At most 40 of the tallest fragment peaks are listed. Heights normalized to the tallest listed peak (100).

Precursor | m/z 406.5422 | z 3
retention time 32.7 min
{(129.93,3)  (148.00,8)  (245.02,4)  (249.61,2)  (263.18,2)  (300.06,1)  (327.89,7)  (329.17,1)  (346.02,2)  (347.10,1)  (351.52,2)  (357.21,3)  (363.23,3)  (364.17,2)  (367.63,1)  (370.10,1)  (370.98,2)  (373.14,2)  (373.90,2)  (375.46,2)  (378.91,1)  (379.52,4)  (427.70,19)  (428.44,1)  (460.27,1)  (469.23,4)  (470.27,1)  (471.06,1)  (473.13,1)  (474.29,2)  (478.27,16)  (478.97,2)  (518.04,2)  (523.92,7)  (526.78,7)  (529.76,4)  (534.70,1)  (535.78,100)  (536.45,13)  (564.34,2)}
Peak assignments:
148.00 y1 +E
249.61 b5^2+
327.89 b6^2+ +R
363.23 b7^2+ +A
427.70 b8^2+ +E
478.27 b9^2+ +T
535.78 b10^2+ +D
245.02 y2-H2O
Possible sequences:
* KINAARAETDE - 99%
Mods: none | Elemental formula: C49H84N16O20 | Theoretical neutral mass: 1216.6048 Da | Precursor error: -0.0 ppm | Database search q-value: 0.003 | From protein: Tropomyosin (cdc8, Q02088) | Residues: 7-17 | Observed mass: 1216.605 Da | Order taken from the database: K1-A5

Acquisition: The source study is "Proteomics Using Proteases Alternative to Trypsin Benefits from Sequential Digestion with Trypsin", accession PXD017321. Species: Schizosaccharomyces pombe OY26. Experimental condition: strain: oy26; material: whole cell lysate; extract: in-gel digest with GluC. Digestion protease: Glu-C. Tandem mass spectra were obtained on LTQ Orbitrap Elite by means of CID fragmentation. Fragment m/z values are accurate only to about 0.5.